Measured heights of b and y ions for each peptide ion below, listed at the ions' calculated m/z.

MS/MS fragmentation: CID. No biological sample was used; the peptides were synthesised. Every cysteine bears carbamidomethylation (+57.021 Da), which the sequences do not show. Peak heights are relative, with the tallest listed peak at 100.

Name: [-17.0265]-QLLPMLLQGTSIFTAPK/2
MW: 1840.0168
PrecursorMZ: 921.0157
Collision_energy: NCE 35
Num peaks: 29
315.2027 6 y(3)
338.2074 2 b(3)
416.2504 8 y(4)
435.2602 13 b(4)
461.2556 2 y(9)++
525.2849 1 y(10)++
563.3188 23 y(5)
566.3007 19 b(5)
581.8270 3 y(11)++
638.3690 4 y(12)++
676.4028 12 y(6)
679.3848 31 b(6)
703.8892 2 y(13)++
752.4156 100 y(14)++
763.4349 15 y(7)
792.4688 29 b(7)
808.9576 32 y(15)++
864.4825 24 y(8)
865.4997 15 y(16)++
977.5488 4 b(9)
1049.5626 38 y(10)
1078.5966 9 b(10)
1162.6466 24 y(11)
1165.6285 4 b(11)
1275.7307 7 y(12)
1278.7126 2 b(12)
1425.7810 6 b(13)
1526.8287 4 b(14)
1597.8658 4 b(15)

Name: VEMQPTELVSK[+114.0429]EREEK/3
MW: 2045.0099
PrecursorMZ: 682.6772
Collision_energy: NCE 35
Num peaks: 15
229.1183 10 b(2)
360.1588 2 b(3)
488.2173 4 b(4)
559.7936 4 y(8)++
561.2991 3 y(4)
585.2701 2 b(5)
616.3357 5 y(9)++
731.3808 3 y(11)++
743.3663 1 b(12)++
779.9072 100 y(12)++
821.4169 1 b(13)++
843.9365 28 y(13)++
885.9382 4 b(14)++
909.4567 86 y(14)++
973.9780 15 y(15)++

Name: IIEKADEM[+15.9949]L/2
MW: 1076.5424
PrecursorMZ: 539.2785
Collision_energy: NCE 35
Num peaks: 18
227.1754 25 b(2)
242.6601 2 b(4)++
279.1373 10 y(2)
356.2180 3 b(3)
408.1799 12 y(3)
426.1944 2 y(7)++
473.7311 100 b(8)++
482.7364 6 y(8)++
484.3130 4 b(4)
523.2068 9 y(4)
555.3501 5 b(5)
594.2440 4 y(5)
670.3770 8 b(6)
722.3389 8 y(6)
799.4196 11 b(7)
851.3815 80 y(7)
946.4550 20 b(8)
964.4656 5 y(8)

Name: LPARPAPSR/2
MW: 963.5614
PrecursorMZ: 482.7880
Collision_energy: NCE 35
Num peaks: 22
175.1190 22 y(1)
211.1441 8 b(2)
262.1510 1 y(2)
264.1505 6 y(5)++
282.1812 3 b(3)
303.6897 1 b(6)++
342.2010 24 y(6)++
352.2161 3 b(7)++
359.2037 9 y(3)
377.7196 15 y(7)++
395.7321 4 b(8)++
426.2459 25 y(8)++
430.2408 5 y(4)
438.2823 37 b(4)
527.2936 100 y(5)
535.3351 5 b(5)
606.3722 20 b(6)
683.3947 2 y(6)
703.4250 2 b(7)
754.4318 2 y(7)
790.4570 27 b(8)
851.4846 1 y(8)

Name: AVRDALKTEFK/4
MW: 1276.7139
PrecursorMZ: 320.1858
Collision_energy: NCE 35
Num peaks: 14
171.1128 5 b(2)
221.6241 6 b(4)++
257.1426 2 b(5)++
262.6394 2 y(4)++
294.1812 5 y(2)
327.2139 2 b(3)
369.8767 100 y(9)+++
383.2289 9 y(6)++
402.8995 77 y(10)+++
418.7475 10 y(7)++
442.2408 1 b(4)
476.2609 1 y(8)++
492.7773 1 b(9)++
524.2715 2 y(4)

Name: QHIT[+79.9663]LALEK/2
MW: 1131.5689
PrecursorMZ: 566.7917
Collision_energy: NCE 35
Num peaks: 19
266.1248 11 b(2)
276.1554 26 y(2)
337.1571 2 b(5)++
372.6757 1 b(6)++
377.6909 3 y(6)++
379.2088 16 b(3)
389.2395 54 y(3)
434.2330 2 y(7)++
460.2766 100 y(4)
493.7390 3 b(8)++
502.7625 18 y(8)++
560.2228 14 b(4)
573.3607 51 y(5)
673.3069 8 b(5)
744.3440 10 b(6)
754.3746 68 y(6)
857.4281 3 b(7)
867.4587 52 y(7)
986.4707 9 b(8)

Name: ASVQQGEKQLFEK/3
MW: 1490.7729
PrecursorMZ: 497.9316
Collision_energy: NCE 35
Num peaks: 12
159.0764 3 b(2)
396.7343 2 y(6)++
423.2238 3 y(3)
489.7664 5 y(8)++
535.2855 1 b(10)++
536.3079 2 y(4)
553.7957 4 y(9)++
617.8250 35 y(10)++
664.3665 2 y(5)
667.3591 100 y(11)++
673.3409 1 b(12)++
710.8752 29 y(12)++

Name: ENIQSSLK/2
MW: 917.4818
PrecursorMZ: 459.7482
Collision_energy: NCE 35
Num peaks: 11
147.1128 7 y(1)
244.0928 13 b(2)
260.1969 6 y(2)
338.2054 9 y(6)++
347.2289 17 y(3)
357.1768 6 b(3)
434.2609 100 y(4)
562.3195 43 y(5)
675.4036 19 y(6)
772.3835 4 b(7)
789.4465 6 y(7)